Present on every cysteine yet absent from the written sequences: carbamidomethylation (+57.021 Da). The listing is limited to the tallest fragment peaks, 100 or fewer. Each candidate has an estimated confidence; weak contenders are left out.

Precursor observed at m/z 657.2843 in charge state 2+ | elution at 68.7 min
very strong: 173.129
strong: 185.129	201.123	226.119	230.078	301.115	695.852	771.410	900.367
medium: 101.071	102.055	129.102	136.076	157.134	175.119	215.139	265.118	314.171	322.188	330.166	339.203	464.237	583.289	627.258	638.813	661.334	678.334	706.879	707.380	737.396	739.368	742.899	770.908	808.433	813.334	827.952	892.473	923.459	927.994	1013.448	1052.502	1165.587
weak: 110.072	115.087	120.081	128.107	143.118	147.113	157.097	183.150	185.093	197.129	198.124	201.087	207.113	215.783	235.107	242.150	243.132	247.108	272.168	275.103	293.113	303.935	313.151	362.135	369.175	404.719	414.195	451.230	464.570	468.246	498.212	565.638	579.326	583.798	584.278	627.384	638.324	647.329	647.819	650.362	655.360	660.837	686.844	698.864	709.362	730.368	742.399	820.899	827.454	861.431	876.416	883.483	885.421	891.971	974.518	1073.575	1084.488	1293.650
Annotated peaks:
175.12: y1
498.21: y3
627.26: y4
813.33: y5
900.37: y6
1013.45: y7
1084.49: y8
230.08: b2
301.12: b3
414.20: b4
102.06: imm. E
136.08: imm. Y
Matches:
1. DNALSWEYCR: firm, 99%
PTMs: only the fixed ones
Error: +2.6 ppm
Intensity explained: 16%
Bond coverage: 7 of 9
Protein match: Hepatocyte growth factor activator serine protease (Hgfac, Q9R098)
Measured neutral mass: 1312.554 Da
Order not fixed by the main ion series: D1-N2, Y8-C9
Further peaks fit a co-eluting peptide: SIEYSPQLEDASAKEFR [z=3] - b2 201.12, y2 322.19, b3 330.17, y3 451.23, y4 579.33, y5 650.36, y6 737.40, y7 808.43, y8 923.46, y9 1052.50, y10 1165.59, y11 1293.65

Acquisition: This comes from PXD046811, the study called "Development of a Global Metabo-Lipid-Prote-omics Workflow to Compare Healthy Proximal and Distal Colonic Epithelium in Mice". The sample derives from Mus musculus. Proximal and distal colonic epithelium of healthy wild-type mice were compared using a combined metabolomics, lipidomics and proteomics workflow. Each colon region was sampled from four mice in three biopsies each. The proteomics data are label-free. Experimental condition: genotype: wild type; health: healthy. Digestion protease: trypsin. Acquisition: HCD on Q Exactive HF-X.